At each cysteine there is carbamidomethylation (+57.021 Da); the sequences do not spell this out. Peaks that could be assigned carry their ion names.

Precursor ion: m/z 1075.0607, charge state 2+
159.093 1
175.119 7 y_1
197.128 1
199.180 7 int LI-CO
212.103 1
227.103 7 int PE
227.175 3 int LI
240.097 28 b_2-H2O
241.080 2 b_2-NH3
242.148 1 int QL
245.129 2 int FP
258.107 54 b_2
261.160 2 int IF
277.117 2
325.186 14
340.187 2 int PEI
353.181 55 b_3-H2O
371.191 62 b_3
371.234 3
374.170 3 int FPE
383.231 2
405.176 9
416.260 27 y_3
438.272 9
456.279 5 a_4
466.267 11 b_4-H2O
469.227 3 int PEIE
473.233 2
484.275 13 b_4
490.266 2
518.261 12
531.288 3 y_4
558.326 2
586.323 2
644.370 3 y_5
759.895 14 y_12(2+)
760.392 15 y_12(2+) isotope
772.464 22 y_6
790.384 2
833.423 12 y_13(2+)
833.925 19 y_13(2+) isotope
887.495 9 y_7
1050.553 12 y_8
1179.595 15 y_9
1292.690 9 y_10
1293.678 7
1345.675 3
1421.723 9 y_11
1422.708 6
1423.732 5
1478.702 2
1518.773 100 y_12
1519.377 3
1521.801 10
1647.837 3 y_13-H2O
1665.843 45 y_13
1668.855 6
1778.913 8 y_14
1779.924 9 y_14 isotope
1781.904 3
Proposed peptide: EQLIFPEIEYDKIDQIR
Match confidence: 99%
Theoretical neutral mass: 2148.1103 Da
Mass error: -1.6 ppm
Matched intensity: 84%
Bond coverage: 14 of 16
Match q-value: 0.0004
Precursor neutral mass: 2148.107 Da

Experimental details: Sample details: organism: Trichodesmium; material: colonies of mixed morphology; setting: open ocean surface, subtropical Atlantic; extract: SDS protein extract, tryptic digest. Enzyme: trypsin. Instrument = Q Exactive HF.